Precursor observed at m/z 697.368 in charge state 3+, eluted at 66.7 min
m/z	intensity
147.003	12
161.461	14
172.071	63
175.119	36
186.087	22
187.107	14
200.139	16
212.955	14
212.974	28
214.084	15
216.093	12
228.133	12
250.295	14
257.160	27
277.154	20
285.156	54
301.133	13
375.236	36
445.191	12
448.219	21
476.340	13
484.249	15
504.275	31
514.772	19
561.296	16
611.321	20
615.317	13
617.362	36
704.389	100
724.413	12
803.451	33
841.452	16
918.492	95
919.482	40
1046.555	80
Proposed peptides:
* GNIYLAGQNIQDVSLESLR, probability 99%
Calculated mass: 2089.0804 Da
Explained intensity: 76%
Protein: Iron-sulfur clusters transporter ABCB7, mitochondrial (ABCB7, E1BPL3)
Position in protein: 527-545
Organism: Bos taurus
Observed mass: 2089.082 Da
Order not shown by the fragments: G1-N2, A6-I10, S17-L18
Fragment assignments:
147.003	12	unknown
161.461	14	unknown
172.071	63	b2
175.119	36	y1
186.087	22	int GQ
187.107	14	int VS
200.139	16	int NI-CO
212.955	14	unknown
212.974	28	unknown
214.084	15	unknown
216.093	12	unknown
228.133	12	int NI
250.295	14	unknown
257.160	27	a3
277.154	20	int IY
285.156	54	b3
301.133	13	unknown
375.236	36	y3
445.191	12	unknown
448.219	21	b4
476.340	13	unknown
484.249	15	int QNIQ
504.275	31	y4
514.772	19	y9-H2O^2
561.296	16	b5
611.321	20	unknown
615.317	13	b6-NH3
617.362	36	y5
704.389	100	y6
724.413	12	unknown
803.451	33	y7
841.452	16	unknown
918.492	95	y8
919.482	40	unknown
1046.555	80	y9

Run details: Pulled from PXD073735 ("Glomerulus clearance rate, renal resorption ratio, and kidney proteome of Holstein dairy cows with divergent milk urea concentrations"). organism=Bos taurus. Sample details: strain: German Holstein; material: kidney cortex and medulla; medium: total mixed ration, 15% crude protein. Proteolytic enzyme: trypsin. Run on Q Exactive HF.